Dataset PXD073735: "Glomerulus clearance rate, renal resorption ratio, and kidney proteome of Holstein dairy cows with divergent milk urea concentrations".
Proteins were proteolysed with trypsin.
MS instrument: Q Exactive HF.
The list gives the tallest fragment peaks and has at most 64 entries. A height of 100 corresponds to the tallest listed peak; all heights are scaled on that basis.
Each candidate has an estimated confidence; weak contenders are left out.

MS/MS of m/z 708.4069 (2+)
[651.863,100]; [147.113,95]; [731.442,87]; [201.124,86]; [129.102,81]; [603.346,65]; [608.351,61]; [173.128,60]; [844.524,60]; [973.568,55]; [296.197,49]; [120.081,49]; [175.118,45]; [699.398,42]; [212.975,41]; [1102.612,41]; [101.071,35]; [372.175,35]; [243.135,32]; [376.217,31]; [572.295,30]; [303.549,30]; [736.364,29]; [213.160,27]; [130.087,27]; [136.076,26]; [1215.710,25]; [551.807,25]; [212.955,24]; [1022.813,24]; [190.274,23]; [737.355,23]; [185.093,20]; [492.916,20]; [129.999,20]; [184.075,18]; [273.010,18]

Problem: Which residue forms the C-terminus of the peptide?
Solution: Lysine, i.e. K.

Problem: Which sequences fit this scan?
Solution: LSLEEIKLNTQK - 99%

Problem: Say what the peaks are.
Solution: 101.071 (imm Q) | 129.102 (y1-H2O) | 130.087 (y1-NH3) | 147.113 (y1) | 173.128 (a2) | 201.124 (b2) | 243.135 (internal-LE) | 296.197 (b3-H2O) | 372.175 (internal-LEE) | 376.217 (y3) | 551.807 (y9^2) | 572.295 (b5) | 603.346 (y5) | 608.351 (y10^2) | 651.863 (y11^2) | 699.398 (precursor-H2O^2) | 731.442 (y6) | 844.524 (y7) | 973.568 (y8) | 1102.612 (y9)

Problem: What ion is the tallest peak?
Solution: Ion: y11^2. m/z: 651.863. Corresponds to the last 11 residues (SLEEIKLNTQK), charge 2+.

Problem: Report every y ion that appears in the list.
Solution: y1, y3, y5, y6, y7, y8, y9, y10 and y11.

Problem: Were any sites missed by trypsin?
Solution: Count: 1. Location: after K7.